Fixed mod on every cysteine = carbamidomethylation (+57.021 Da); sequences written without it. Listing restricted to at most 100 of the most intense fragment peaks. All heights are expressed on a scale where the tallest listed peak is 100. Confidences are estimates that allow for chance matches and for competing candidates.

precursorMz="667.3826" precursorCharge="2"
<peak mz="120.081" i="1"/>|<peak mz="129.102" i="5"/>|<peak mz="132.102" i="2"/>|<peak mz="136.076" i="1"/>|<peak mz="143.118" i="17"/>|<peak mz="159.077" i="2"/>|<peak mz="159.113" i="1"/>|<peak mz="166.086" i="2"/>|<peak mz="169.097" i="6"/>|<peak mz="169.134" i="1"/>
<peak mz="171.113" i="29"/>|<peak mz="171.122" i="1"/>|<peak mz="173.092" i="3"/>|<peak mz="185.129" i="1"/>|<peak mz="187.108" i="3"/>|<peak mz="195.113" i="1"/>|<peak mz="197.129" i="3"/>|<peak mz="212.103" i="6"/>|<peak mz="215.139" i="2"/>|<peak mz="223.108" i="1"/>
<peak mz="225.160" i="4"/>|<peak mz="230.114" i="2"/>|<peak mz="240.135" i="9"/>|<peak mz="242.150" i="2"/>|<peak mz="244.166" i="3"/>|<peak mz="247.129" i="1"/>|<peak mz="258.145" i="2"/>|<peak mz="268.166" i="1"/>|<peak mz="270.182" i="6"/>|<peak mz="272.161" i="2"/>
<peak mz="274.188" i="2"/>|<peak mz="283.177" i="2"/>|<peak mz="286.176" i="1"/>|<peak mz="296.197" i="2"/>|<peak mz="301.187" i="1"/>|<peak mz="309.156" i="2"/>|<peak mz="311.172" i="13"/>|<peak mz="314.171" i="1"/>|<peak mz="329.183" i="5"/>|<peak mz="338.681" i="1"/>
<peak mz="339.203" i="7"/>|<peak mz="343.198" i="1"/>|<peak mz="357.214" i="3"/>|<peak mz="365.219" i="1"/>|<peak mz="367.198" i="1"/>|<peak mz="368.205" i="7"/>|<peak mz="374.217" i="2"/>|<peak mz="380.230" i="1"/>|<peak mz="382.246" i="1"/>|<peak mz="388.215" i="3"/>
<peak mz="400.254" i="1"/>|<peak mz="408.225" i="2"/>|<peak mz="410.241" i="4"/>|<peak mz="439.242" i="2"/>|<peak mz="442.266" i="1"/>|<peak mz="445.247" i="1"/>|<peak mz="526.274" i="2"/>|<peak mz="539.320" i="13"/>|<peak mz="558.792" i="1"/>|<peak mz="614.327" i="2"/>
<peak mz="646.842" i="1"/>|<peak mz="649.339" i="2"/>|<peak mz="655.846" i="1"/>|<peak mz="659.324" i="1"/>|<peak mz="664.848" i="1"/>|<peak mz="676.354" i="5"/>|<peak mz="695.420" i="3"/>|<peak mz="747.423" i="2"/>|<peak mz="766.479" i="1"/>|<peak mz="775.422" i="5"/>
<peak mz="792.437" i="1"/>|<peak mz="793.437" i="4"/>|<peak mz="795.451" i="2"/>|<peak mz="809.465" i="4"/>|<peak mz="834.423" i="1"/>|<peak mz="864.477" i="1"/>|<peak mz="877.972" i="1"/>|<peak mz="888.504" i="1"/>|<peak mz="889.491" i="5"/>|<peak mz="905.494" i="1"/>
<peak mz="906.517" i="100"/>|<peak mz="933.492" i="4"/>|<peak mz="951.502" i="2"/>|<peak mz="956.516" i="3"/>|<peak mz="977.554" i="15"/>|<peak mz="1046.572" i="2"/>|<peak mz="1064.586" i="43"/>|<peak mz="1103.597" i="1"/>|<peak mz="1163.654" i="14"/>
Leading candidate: AVVSAPNRPPNVL - 99%
Monoisotopic mass: 1332.7514 Da | Precursor mass error: -0.6 ppm | Matched intensity: 77% | Cleavages seen: 10 of 12 | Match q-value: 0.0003 | Species: Caenorhabditis elegans
Peak identities: 906.517 (y(8)), 1064.586 (y(10)), 171.113 (b(2)), 143.118 (a(2)), 977.554 (y(9)), 1163.654 (y(11)), 539.320 (y(5)), 311.172 (int(PNV)), 240.135 (int(VSA-H2O)), 339.203 (b(4)-H2O), 368.205 (int(PNR)), 270.182 (b(3)), 169.097 (int(AP)), 212.103 (int(PN)), 676.354 (int(PNRPPN)), 889.491 (y(8)-NH3), 809.465 (y(7)), 410.241 (b(5)-H2O), 187.108 (int(VS)), 357.214 (b(4)), 695.420 (y(6)), 795.451 (b(8)), 439.242 (int(APNR)), 1046.572 (y(10)-H2O), 258.145 (int(VSA)), 309.156 (int(PPN)), 159.077 (int(SA)), 132.102 (y(1)), 408.225 (int(PPNV)), 268.166 (int(VVS-H2O)), 792.437 (y(7)-NH3), 195.113 (int(PP)), 286.176 (int(VVS)), 159.113 (int(VS-CO)), 445.247 (y(8)-NH3++), 442.266 (y(4)), 1103.597 (b(11))

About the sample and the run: The material is from Caenorhabditis elegans. The study asks whether the disordered C-terminal domain of the synaptonemal complex protein SYP-4 carries phosphorylation sites that regulate meiotic crossovers in C. elegans. HA-tagged SYP-4 was immunoprecipitated from meiotic nuclei of synchronised young adults (three biological replicates; two trypsin-digested, one chymotrypsin-digested) and analysed for phosphosites. There are no treatment or genotype comparisons. The sample: strain: syp-4::ha(ie29); gfp::cosa-1(meIs8); genotype: HA-tagged SYP-4, GFP-tagged COSA-1; material: meiotic nuclei from germline; time: young adult (48 hours after L1); medium: peptone-enriched nematode growth medium with E. coli OP50; treatment: bait: anti-HA antibody (SYP-4::HA); extract: anti-HA immunoprecipitation, in-gel digestion. Digest: chymotrypsin.